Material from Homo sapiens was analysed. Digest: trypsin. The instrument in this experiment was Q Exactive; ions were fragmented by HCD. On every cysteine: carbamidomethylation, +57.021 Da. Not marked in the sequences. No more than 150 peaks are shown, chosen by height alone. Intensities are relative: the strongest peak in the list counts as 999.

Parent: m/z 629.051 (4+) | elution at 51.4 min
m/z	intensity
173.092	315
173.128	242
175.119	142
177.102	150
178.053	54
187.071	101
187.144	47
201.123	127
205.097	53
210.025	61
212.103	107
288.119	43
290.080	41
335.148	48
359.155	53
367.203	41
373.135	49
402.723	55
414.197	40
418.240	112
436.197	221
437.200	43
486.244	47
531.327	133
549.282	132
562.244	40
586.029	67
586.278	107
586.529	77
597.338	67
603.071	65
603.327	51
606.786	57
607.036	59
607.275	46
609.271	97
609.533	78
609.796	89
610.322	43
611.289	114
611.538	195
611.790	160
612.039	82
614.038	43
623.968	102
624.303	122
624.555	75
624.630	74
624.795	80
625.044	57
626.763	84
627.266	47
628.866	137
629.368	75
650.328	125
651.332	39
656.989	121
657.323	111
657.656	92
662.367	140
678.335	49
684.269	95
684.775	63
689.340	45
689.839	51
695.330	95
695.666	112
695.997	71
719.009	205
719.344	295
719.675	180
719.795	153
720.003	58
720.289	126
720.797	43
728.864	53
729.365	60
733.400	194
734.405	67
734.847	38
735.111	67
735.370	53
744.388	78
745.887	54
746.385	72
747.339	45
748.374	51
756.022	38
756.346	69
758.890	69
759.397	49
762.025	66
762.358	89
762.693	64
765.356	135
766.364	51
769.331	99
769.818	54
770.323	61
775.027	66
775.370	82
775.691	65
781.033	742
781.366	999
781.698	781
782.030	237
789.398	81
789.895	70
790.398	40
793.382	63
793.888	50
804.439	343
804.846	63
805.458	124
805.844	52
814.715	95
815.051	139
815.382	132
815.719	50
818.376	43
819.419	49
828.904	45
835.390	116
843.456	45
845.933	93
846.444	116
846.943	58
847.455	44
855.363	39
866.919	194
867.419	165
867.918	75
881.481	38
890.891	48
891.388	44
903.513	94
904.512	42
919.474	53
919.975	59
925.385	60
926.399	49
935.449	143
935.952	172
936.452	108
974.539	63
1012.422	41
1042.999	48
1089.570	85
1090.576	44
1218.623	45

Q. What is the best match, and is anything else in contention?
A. ATGEADVHFETHEDAVAAMLKDR
Certainty: 0.99
Not ruled out: -

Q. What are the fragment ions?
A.
175.119	y1
418.240	y3
531.327	y4
662.367	y5
733.400	y6
367.203	y6(2+)
804.439	y7
402.723	y7(2+)
903.513	y8
974.539	y9
1089.570	y10
1218.623	y11
678.335	y12(2+)
728.864	y13(2+)
486.244	y13(3+)
793.382	y14(2+)
866.919	y15(2+)
935.449	y16(2+)
623.968	y16(3+)
656.989	y17(3+)
695.330	y18(3+)
719.009	y19(3+)
762.025	y20(3+)
781.033	y21(3+)
586.029	y21(4+)
814.715	y22(3+)
611.289	y22(4+)
173.092	b2
359.155	b4
770.323	b14(2+)
890.891	b17(2+)
212.103	b3-H2O
624.795	parent-NH3(4+)
187.071	internal-GE
288.119	internal-TGE
373.135	internal-GEAD
586.278	y21(4+) iso1
586.529	y21(4+) iso2
611.538	y22(4+) iso1
611.790	y22(4+) iso2
612.039	y22(4+) iso3
624.303	y16(3+) iso1
625.044	parent-NH3(4+) iso1
657.323	y17(3+) iso1
657.656	y17(3+) iso2
695.666	y18(3+) iso1
695.997	y18(3+) iso2
719.344	y19(3+) iso1
719.675	y19(3+) iso2
729.365	y13(2+) iso1
734.405	y6 iso1
762.358	y20(3+) iso1
762.693	y20(3+) iso2
781.366	y21(3+) iso1
781.698	y21(3+) iso2
782.030	y21(3+) iso3
793.888	y14(2+) iso1
815.051	y22(3+) iso1
815.382	y22(3+) iso2
815.719	y22(3+) iso3
867.419	y15(2+) iso1
867.918	y15(2+) iso2
891.388	b17(2+) iso1
904.512	y8 iso1
935.952	y16(2+) iso1
936.452	y16(2+) iso2
1090.576	y10 iso1